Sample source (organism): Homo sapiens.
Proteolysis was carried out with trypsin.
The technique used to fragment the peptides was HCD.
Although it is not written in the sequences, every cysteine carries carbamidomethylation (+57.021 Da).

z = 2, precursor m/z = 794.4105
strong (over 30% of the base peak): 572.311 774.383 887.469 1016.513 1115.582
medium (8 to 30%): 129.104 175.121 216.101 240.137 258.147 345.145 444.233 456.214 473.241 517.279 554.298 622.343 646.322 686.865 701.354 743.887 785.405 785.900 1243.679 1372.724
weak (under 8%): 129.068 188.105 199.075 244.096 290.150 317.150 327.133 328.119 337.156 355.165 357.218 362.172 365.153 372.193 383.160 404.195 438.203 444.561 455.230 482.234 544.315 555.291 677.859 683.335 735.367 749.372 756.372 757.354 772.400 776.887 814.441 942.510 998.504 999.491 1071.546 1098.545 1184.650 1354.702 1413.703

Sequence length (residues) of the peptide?
The peptide is 13 residues long.

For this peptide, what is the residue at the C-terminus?
The residue is arginine (R).

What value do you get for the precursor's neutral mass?
By the relation M = (m/z − 1.00728) × 2, M is 1586.806 Da.

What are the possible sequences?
{"QSEQVEKNKINN[Deamidated]R": "high, 98%"}

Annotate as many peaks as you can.
345.145,b3+
622.343,y10++
216.101,b2+
785.900,prec-NH3++
1243.679,y10+
686.865,y11++
785.405,prec-H2O++
175.121,y1+
517.279,y4+
1372.724,y11+
404.195,y3+
677.859,y11-H2O++
328.119,b3-NH3+
357.218,VEK internal
1071.546,b9+
1413.703,b12+
327.133,b3-H2O+
372.193,EKN internal
317.150,a3+
290.150,y2+
188.105,a2+
1184.650,b10+
199.075,b2-NH3+
1354.702,y11-H2O+